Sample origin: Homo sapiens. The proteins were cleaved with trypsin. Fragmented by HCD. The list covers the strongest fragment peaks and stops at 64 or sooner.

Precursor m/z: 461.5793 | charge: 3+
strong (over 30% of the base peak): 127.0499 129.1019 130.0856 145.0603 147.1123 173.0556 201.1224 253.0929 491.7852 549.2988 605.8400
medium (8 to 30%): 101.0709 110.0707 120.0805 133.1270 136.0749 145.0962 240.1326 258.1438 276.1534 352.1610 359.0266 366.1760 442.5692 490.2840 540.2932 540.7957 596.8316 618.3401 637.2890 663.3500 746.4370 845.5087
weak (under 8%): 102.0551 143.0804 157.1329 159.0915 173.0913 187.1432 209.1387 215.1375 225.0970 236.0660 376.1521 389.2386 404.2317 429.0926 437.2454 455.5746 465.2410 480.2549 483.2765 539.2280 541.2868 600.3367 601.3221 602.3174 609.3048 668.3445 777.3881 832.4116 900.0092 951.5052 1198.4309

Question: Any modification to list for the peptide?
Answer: None to report.

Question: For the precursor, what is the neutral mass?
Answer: Using (m/z − 1.00728) × 3, the mass is 1381.716 Da.

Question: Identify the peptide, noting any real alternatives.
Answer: GDIDHVKQTLEK [secure]

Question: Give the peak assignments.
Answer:
y9(2+)	549.2988
y1-18	129.1019
y10(2+)	605.8400
y8(2+)	491.7852
y1	147.1123
a2	145.0603
internal DH	253.0929
b2	173.0556
y1-17	130.0856
y6	746.4370
Imm-Q	101.0709
y9-18(2+)+i	540.7957
y2	276.1534
y9-18(2+)	540.2932
Imm-H	110.0707
y11(3+)	442.5692
internal IDH	366.1760
y7	845.5087
a3	258.1438
y4	490.2840
y5	618.3401
y10-18(2+)	596.8316
y11(2+)	663.3500
b6	637.2890
internal DHV	352.1610
prec-18(3+)	455.5746
internal TL	215.1375
y8-17(2+)	483.2765
Imm-E	102.0551
internal IDHV	465.2410
y10(3+)	404.2317
y5-17	601.3221
y3	389.2386
internal TL-28	187.1432
internal DHVK	480.2549
internal DH-28	225.0970
y5-18	600.3367